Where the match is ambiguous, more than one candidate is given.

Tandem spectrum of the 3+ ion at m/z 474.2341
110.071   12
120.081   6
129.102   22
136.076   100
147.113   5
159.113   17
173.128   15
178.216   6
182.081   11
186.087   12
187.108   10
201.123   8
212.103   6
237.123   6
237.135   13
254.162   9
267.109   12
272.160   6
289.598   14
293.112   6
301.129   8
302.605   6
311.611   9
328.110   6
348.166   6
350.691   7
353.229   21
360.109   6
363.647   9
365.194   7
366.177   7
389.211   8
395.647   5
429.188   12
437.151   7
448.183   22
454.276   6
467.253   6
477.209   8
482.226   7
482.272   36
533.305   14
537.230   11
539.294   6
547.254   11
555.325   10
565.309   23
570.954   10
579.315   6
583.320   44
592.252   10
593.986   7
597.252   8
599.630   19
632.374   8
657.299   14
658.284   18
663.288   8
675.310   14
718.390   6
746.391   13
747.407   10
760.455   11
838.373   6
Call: RPVETYQVHEY
Assignment confidence: 99%
Other candidates: none close
Calculated monoisotopic mass: 1419.6783 Da
Matched intensity: 54%
Bond coverage: 8 of 10
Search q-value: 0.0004
Neutral mass: 1419.680 Da
Residues the ladder does not order: R1-P2, H9-E10
Annotation: y1 +Y 182.08 | y3 +HE 448.18 | y4 +V 547.25 | y5 +Q 675.31 | y6 +Y 838.37 | b2 +RP 254.16 | b3 +V 353.23 | b4 +E 482.27 | b5 +T 583.32 | b6 +Y 746.39 | y2-H2O 293.11 | y5-H2O 657.30 | y5-NH3 658.28 | b2-NH3 237.14 | b5-H2O 565.31 | a4 454.28 | a5 555.33 | a6 718.39 | internal HE 267.11 | internal VHE-H2O 348.17 | internal QVH 365.19 | internal VHE 366.18 | Imm-H 110.07 | Imm-Y 136.08

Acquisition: Origin (species): Homo sapiens. Experimental condition: extract: HLA-I bound peptides (immunoprecipitation). Prep note: protease digestion skipped. Data were collected with HCD fragmentation on Orbitrap Fusion Lumos.